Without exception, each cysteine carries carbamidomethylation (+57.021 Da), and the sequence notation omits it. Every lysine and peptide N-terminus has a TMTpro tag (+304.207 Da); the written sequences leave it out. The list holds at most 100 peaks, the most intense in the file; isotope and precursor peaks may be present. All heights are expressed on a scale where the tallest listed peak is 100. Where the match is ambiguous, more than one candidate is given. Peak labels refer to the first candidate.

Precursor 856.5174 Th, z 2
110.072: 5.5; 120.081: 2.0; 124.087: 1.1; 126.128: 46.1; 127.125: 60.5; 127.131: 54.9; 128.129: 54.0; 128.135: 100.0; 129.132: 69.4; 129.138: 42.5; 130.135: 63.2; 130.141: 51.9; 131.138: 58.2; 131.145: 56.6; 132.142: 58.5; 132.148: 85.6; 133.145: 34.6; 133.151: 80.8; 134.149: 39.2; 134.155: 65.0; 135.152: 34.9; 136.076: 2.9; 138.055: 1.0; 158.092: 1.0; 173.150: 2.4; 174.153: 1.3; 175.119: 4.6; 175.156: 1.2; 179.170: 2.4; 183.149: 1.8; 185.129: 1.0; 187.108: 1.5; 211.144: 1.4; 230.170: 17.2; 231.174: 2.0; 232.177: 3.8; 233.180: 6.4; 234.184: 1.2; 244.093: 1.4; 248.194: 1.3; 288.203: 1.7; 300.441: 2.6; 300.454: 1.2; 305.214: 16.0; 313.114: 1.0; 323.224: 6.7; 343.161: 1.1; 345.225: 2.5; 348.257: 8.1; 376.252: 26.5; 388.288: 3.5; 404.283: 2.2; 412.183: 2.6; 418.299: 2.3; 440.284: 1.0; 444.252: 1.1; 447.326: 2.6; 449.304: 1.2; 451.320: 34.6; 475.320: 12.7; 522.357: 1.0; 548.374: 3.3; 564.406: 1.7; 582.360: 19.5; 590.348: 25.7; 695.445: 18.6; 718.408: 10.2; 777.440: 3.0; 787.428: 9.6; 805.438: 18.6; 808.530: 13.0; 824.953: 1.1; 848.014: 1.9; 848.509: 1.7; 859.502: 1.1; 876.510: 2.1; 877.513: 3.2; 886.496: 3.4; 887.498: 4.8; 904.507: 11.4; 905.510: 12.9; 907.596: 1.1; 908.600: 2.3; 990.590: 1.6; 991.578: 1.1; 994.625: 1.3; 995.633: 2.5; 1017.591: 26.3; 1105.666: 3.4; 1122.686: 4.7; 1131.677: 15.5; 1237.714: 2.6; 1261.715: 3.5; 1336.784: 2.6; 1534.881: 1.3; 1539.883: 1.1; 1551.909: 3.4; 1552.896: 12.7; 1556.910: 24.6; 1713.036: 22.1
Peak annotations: 451.320: y1 +K, 582.360: y2 +M, 695.445: y3 +L, 808.530: y4 +L, 907.596: y5 +V, 994.625: y6 +S, 1122.686: y7 +Q, 1237.714: y8 +D, 1336.784: y9 +V, 376.252: b1 +A, 475.320: b2 +V, 590.348: b3 +D, 718.408: b4 +Q, 805.438: b5 +S, 904.507: b6 +V, 1017.591: b7 +L, 1261.715: b9 +LM, 1105.666: y7-17, 787.428: b5-18, 886.496: b6-18, 348.257: a1, 447.326: a2, 777.440: a5, 876.510: a6, 187.108: int. SV, 244.093: int. DQ, 343.161: int. VDQ, 305.214: tag ion, 126.128: reporter ion, 127.125: reporter ion, 127.131: reporter ion, 128.129: reporter ion, 128.135: reporter ion, 129.132: reporter ion, 129.138: reporter ion, 130.135: reporter ion, 130.141: reporter ion, 131.138: reporter ion, 131.145: reporter ion, 132.142: reporter ion, 132.148: reporter ion, 133.145: reporter ion, 133.151: reporter ion, 134.149: reporter ion, 134.155: reporter ion, 135.152: reporter ion, 905.510: b6 isotope
Proposed sequence: AVDQSVLLMK
Estimated confidence: confident
Theoretical neutral mass: 1711.0199 Da | Precursor mass error: +0.2 ppm | Matched intensity: 87%

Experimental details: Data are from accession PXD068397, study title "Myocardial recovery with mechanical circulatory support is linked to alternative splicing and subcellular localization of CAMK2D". Species of origin: Homo sapiens. The enzyme used for digestion was trypsin. The spectra were recorded on Q Exactive HF-X. Peaks come from MaxQuant's processed lists, in which most multiply charged fragments are given as 1+.